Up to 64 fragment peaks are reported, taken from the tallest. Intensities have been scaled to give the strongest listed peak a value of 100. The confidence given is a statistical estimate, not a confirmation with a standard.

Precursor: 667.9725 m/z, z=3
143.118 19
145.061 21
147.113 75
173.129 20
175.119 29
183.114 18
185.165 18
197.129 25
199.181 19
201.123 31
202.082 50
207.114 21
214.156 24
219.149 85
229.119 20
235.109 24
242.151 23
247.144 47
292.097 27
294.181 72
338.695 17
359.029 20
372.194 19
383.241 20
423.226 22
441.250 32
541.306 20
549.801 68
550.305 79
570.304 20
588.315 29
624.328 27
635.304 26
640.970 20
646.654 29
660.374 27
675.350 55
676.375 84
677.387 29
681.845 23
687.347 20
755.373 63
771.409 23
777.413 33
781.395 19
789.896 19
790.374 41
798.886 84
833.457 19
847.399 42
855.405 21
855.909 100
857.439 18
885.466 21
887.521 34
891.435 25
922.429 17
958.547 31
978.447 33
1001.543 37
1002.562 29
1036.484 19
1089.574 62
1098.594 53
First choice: SGM[Oxidation]NSFDRLSTDSFFFK (confidence 99%)
PTMs: oxidation on M3; Monoisotopic mass: 2000.8938 Da; Precursor mass error: +0.9 ppm; Share of listed intensity explained: 35%; Backbone bonds with an ion: 14 of 16; Species: Nasonia vitripennis; Observed mass: 2000.896 Da; Residues whose order the peaks leave open: S1-G2, R8-L9
Fragment assignments: 147.113 -> y(1), 294.181 -> y(2), 441.250 -> y(3), 588.315 -> y(4), 675.350 -> y(5), 790.374 -> y(6), 891.435 -> y(7), 978.447 -> y(8), 624.328 -> y(10)(2+), 681.845 -> y(11)(2+), 755.373 -> y(12)(2+), 798.886 -> y(13)(2+), 855.909 -> y(14)(2+), 145.061 -> b(2), 292.097 -> b(3), 570.304 -> y(4)-H2O, 847.399 -> y(14)-NH3(2+)

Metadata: The sample was taken from Nasonia vitripennis. Proteins were digested with trypsin. MS instrument: Q Exactive HF.